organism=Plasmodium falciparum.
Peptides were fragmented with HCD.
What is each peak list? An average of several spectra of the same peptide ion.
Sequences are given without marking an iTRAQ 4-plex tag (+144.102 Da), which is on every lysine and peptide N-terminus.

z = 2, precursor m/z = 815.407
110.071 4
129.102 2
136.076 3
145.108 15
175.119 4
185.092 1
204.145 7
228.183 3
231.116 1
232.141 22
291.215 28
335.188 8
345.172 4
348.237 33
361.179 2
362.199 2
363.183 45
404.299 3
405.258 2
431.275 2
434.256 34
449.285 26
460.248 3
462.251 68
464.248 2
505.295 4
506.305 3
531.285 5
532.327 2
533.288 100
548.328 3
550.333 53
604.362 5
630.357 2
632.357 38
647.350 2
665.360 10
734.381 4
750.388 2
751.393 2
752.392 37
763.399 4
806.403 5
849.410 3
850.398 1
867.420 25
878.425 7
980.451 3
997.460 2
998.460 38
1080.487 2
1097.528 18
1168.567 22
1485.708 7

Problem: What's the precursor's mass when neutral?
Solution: Multiplying (m/z − 1.00728) by 2 gives a neutral mass of 1628.799 Da.

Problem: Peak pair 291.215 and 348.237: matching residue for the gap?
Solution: Gap 57.022: glycine (G), residue mass 57.021.

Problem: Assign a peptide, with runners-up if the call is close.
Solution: SMVAVMDSDTTGK
Assignment confidence: 99%

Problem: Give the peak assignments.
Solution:
tag ion	145.11
a1+	204.15
int MV	231.12
b1+	232.14
y1+	291.22
a2+	335.19
b2-H2O+	345.17
y2+	348.24
b2+	363.18
y3-H2O+	431.28
a3+	434.26
y3+	449.29
b3+	462.25
a4+	505.30
y4-H2O+	532.33
b4+	533.29
y4+	550.33
a5+	604.36
b5+	632.36
y5-H2O+	647.35
y5+	665.36
y6-H2O+	734.38
y6+	752.39
b6+	763.40
precursor-H2O++	806.40
y7-H2O+	849.41
y7-NH3+	850.40
y7+	867.42
b7+	878.43
y8-H2O+	980.45
y8+	998.46
b9+	1080.49
y9+	1097.53
y10+	1168.57

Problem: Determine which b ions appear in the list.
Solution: b1, b2, b3, b4, b5, b6, b7 and b9.

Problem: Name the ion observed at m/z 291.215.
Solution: The signal at m/z 291.215 is annotated y1+: the last residue (K), charge 1+.